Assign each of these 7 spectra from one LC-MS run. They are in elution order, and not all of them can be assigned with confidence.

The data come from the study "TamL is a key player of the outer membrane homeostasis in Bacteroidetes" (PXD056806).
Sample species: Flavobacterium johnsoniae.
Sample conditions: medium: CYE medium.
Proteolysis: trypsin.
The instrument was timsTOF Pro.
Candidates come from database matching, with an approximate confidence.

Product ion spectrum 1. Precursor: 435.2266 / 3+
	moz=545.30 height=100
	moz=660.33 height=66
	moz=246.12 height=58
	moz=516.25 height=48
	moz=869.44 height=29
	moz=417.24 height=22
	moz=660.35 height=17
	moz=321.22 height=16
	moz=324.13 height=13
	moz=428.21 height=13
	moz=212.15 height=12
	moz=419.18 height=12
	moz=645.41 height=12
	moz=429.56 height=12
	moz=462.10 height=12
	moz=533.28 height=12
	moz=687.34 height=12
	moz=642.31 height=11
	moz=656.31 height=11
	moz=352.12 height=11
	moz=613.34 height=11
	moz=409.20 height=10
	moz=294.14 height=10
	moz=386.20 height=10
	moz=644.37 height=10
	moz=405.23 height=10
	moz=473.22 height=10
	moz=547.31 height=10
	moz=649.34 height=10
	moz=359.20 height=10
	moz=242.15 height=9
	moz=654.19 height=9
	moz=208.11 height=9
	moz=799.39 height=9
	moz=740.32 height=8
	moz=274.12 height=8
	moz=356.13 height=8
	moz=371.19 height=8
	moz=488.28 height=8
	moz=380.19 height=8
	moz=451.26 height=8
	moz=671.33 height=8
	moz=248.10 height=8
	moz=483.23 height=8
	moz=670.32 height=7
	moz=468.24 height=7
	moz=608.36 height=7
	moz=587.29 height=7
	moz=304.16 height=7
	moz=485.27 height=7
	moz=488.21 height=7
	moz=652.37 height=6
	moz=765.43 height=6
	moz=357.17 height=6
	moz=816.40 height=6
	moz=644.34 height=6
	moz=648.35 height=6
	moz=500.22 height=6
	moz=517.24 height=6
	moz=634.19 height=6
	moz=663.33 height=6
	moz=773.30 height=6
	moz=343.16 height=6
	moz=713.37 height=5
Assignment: QYIE[-18.0106]KDGALER
Certainty: 0.75
Fragment ions: 242.15 (GAL internal), 274.12 (b2-H2O), 304.16 (y2), 371.19 (b6-H2O++), 380.19 (b6++), 386.20 (y7-NH3++), 417.24 (y3), 429.56 (precursor-NH3+++), 468.24 (IE[-18.0106]KD internal), 488.28 (y4), 516.25 (b4), 545.30 (y5), 644.34 (b5), 660.33 (y6), 816.40 (b7)

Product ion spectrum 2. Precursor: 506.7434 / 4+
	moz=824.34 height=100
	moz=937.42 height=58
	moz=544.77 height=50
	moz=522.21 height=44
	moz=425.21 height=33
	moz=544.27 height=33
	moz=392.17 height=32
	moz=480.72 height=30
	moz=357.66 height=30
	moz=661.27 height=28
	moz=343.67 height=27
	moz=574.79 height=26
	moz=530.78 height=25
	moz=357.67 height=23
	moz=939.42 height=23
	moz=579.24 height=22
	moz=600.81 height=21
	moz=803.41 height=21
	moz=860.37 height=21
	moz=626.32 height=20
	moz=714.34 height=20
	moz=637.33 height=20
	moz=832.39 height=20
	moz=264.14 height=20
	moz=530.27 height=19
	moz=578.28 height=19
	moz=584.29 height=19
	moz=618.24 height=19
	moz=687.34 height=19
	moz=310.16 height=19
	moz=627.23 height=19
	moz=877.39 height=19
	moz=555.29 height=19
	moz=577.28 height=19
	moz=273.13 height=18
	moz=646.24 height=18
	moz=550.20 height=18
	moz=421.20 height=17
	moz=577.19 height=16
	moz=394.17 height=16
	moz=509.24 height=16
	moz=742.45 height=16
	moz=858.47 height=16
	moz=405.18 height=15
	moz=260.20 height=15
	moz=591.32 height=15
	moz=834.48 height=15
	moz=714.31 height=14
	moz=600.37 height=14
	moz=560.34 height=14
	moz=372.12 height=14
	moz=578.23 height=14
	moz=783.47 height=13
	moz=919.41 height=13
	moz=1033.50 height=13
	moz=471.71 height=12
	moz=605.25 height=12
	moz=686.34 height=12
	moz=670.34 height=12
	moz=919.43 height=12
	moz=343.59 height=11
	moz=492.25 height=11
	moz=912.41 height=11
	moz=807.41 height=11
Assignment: SRFEGHYPILYT[-18.0106]GEC[+57.0215]GR
Certainty: 0.85
Fragment ions: 357.67 (b6++), 392.17 (y3), 544.27 (b9++), 577.28 (b5), 578.23 (y5), 600.81 (b10++), 661.27 (y6), 686.34 (a6), 714.34 (b6), 824.34 (y7), 860.37 (b7-NH3), 877.39 (b7), 919.41 (y8-H2O), 937.42 (y8), 1033.50 (y9-NH3)

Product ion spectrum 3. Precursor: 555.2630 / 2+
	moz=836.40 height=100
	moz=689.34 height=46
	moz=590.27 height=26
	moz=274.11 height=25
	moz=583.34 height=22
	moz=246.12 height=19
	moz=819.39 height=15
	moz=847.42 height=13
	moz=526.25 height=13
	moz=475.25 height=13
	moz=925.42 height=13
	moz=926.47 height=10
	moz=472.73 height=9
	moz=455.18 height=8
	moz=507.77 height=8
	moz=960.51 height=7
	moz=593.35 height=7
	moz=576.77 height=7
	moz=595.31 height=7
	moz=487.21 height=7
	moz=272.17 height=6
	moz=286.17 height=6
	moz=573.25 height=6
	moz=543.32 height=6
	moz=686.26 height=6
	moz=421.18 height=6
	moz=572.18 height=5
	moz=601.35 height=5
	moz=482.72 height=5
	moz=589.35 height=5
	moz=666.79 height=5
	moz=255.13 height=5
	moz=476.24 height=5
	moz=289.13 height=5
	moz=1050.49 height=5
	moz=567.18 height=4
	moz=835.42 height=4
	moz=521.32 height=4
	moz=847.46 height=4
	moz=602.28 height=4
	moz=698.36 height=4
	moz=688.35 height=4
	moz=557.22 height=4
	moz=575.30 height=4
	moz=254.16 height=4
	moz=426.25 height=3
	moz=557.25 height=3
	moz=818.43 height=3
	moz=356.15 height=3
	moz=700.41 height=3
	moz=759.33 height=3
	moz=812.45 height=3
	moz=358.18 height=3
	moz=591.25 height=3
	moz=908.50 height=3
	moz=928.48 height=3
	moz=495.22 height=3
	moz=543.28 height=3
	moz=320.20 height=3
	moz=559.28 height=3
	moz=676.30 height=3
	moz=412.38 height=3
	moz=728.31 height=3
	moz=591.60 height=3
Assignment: SWFVN[+0.9840]NWR
Certainty: 0.95
Fragment ions: 246.12 (a2), 274.11 (b2), 421.18 (b3), 475.25 (y3), 573.25 (y4-NH3), 590.27 (y4), 689.34 (y5), 819.39 (y6-NH3), 836.40 (y6)

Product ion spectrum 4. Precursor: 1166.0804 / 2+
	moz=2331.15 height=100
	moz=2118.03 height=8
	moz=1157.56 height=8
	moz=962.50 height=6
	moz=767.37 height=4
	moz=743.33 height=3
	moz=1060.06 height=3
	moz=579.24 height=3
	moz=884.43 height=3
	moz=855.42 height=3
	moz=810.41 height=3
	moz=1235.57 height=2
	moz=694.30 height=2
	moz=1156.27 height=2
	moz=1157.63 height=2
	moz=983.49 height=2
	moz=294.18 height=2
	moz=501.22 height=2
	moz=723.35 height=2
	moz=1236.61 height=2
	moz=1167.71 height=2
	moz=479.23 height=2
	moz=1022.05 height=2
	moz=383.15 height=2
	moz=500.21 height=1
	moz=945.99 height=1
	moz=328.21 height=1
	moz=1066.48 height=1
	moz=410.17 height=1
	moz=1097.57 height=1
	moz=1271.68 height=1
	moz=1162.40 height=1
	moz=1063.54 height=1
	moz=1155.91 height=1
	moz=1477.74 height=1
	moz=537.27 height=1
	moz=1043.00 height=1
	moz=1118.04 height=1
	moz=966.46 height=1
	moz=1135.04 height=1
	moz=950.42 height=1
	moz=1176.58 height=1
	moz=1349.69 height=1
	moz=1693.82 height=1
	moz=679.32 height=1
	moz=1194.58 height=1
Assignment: VNNN[+0.9840]GIEIQLDGTPVQTENFK
Certainty: 0.80
Next best: VNN[+0.9840]NGIEIQLDGTPVQTENFK (0.15)
The site of the modification is ambiguous.
Fragment ions for the first candidate: 294.18 (y2), 500.21 (b5), 537.27 (y4), 855.42 (b8), 962.50 (y8), 966.46 (b9-NH3), 983.49 (b9), 1063.54 (y9), 1157.56 (precursor-NH3++), 1194.58 (b11-NH3), 1235.57 (y11), 1693.82 (b16), 2118.03 (y19), 2331.15 (precursor)

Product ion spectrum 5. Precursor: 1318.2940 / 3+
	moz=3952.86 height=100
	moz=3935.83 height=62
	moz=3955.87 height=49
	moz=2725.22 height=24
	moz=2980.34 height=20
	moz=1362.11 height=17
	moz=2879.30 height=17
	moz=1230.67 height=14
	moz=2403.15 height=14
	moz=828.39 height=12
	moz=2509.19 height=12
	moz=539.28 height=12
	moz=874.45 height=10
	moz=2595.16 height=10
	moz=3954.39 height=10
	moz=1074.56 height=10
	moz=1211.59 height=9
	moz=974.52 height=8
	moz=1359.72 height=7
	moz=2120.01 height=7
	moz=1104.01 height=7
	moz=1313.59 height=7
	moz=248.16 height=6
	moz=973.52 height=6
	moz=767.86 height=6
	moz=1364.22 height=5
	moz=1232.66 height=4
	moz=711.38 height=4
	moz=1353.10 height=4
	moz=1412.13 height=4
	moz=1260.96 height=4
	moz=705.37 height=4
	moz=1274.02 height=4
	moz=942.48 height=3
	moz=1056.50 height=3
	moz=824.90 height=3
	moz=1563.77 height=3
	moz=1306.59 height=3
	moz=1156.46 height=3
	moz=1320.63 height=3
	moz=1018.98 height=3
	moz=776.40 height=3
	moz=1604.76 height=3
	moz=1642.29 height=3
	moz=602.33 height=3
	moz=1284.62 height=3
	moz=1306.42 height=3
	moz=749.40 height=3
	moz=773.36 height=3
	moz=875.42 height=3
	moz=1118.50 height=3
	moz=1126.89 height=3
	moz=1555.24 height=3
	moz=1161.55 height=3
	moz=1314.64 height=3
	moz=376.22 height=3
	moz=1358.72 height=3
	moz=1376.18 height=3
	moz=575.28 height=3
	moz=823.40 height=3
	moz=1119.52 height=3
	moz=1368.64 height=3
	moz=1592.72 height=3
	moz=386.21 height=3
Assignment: ITTTSIEQVTGVQN[+0.9840]GTSESNASTLSGANFDLGTMYQTK
Certainty: 0.65
Next best: ITTTSIEQVTGVQNGTSESN[+0.9840]ASTLSGANFDLGTMYQTK (0.15)
The site of the modification is ambiguous.
Fragment ions for the first candidate: 248.16 (y2), 376.22 (y3), 386.21 (QVTG internal), 539.28 (y4), 823.40 (y15++), 828.39 (y7), 874.45 (b8), 973.52 (b9), 1056.50 (y9), 1074.56 (b10), 1161.55 (y22++), 1230.67 (b12), 1353.10 (y26-H2O++), 1358.72 (b13), 1362.11 (y26++), 2120.01 (b21), 2403.15 (b24-H2O), 2595.16 (y25), 2879.30 (y28), 2980.34 (y29), 3952.86 (precursor)

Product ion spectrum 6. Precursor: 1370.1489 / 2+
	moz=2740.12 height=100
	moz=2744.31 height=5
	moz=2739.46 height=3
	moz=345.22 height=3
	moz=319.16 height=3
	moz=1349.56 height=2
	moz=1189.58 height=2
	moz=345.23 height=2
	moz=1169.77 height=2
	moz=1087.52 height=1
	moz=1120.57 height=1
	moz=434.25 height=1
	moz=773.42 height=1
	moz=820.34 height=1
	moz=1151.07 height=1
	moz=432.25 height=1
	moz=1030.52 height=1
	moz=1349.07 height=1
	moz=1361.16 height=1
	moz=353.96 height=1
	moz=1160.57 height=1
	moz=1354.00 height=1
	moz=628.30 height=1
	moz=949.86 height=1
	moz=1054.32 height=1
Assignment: AGYMPVNFLTDNDITGGNSGSPVLN[+0.9840]GK
Certainty: 0.50
Fragment ions: 319.16 (y3), 432.25 (y4), 1030.52 (y11), 1087.52 (y12), 1361.16 (precursor-H2O++)

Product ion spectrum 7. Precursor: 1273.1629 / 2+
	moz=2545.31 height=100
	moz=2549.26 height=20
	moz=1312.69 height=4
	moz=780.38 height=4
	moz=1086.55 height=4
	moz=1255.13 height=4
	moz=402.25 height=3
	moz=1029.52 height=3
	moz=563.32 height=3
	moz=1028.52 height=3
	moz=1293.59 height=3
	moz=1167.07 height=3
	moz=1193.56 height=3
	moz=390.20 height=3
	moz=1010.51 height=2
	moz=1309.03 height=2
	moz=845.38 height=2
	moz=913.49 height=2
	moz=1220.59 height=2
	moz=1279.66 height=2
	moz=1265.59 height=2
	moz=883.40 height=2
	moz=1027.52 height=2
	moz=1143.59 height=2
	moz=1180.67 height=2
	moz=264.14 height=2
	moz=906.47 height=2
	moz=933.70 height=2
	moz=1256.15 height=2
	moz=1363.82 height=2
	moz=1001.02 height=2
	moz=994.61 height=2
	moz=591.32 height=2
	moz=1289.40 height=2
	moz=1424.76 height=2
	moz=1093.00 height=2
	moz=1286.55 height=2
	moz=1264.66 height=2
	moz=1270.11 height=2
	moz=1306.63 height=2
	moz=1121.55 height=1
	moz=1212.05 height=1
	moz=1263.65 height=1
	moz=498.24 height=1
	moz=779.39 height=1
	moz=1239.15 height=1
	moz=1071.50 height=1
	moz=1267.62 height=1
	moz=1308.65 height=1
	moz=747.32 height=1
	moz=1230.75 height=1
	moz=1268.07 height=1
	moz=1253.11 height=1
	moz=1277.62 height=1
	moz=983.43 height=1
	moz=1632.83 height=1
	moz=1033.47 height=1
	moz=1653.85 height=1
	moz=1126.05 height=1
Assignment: YVINTSTN[+0.9840]NIIGNINPDWIGGIR
Certainty: 0.45
Next best: YVINTSTNN[+0.9840]IIGNINPDWIGGIR (0.40)
The site of the modification is ambiguous.
Fragment ions for the first candidate: 402.25 (y4), 563.32 (a5), 591.32 (b5), 779.39 (b7), 913.49 (y8), 1010.51 (y9-NH3), 1027.52 (y9), 1028.52 (y19++), 1121.55 (b10), 1424.76 (y13), 1632.83 (b15), 2545.31 (precursor)